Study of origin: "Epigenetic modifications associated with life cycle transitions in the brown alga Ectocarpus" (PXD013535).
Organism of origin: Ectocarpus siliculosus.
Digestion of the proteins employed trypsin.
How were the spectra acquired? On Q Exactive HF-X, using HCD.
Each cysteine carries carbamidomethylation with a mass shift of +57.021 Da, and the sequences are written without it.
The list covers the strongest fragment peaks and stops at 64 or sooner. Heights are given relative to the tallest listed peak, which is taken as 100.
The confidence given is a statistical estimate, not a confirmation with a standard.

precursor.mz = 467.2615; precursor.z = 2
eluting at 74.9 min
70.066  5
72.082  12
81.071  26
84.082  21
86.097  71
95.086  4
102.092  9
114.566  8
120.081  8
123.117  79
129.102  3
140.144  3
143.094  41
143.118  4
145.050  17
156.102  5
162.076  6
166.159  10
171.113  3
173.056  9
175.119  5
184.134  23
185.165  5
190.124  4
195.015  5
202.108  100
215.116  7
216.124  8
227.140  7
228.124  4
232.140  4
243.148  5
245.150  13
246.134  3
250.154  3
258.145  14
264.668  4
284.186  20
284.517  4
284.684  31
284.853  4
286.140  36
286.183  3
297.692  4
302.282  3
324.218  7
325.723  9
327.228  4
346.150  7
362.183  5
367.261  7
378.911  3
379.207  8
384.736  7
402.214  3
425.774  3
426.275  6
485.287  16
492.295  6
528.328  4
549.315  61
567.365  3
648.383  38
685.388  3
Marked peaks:
  72.08 V immonium
  86.10 L/I immonium
  120.08 F immonium
  173.06 b2
  175.12 y1
  215.12 y2-NH3
  232.14 y2
  258.15 a3
  286.14 b3
  362.18 y3-NH3
  379.21 y3
  492.30 y4
  549.32 y5
  648.38 y6
Possible peptides:
- DGLVGLFGR - 99%
PTMs: none; Molecular formula: C42H68N12O12; Monoisotopic mass: 932.5080 Da; Precursor mass error: +0.5 ppm; Protein: Mitochondrial carrier protein (Esi_0132_0023, D8LEK6); Position in protein: 252-260; Neutral mass: 932.508 Da; Order not shown by the fragments: D1-G2